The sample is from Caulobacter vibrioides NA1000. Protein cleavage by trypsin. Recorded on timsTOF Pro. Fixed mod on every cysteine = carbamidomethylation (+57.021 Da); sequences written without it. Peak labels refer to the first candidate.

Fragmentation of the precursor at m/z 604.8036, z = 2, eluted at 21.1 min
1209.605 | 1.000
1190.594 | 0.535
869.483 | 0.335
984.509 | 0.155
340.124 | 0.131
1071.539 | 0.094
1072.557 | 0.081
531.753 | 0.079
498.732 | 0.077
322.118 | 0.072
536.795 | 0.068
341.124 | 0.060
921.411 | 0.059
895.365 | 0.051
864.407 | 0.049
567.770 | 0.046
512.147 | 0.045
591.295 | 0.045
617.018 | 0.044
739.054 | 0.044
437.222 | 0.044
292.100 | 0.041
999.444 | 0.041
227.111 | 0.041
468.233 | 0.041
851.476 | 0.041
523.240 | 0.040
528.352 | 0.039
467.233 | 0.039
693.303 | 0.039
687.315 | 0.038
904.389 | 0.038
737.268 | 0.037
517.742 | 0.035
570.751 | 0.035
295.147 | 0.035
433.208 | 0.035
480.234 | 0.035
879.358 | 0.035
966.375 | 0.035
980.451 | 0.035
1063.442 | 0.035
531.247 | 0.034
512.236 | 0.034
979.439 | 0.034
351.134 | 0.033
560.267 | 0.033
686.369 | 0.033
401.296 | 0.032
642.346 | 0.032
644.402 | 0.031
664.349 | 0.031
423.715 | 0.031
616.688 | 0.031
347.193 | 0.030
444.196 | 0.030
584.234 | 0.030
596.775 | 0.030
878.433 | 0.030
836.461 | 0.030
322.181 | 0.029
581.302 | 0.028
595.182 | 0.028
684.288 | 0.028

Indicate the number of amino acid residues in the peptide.
Residues: 11.

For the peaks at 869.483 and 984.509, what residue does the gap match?
The residue mass of aspartate (D) is 115.027, which matches the gap of 115.026.

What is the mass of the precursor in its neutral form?
1207.593 Da [(m/z − 1.00728) × 2].

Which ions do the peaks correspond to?
869.483 [y8], 984.509 [y9 +D], 1071.539 [y10 +S], 340.124 [b3 +HSD], 921.411 [b9], 851.476 [y8-H2O], 322.118 [b3-H2O]

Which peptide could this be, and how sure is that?
HSDPEGNALLR
Confidence: 99%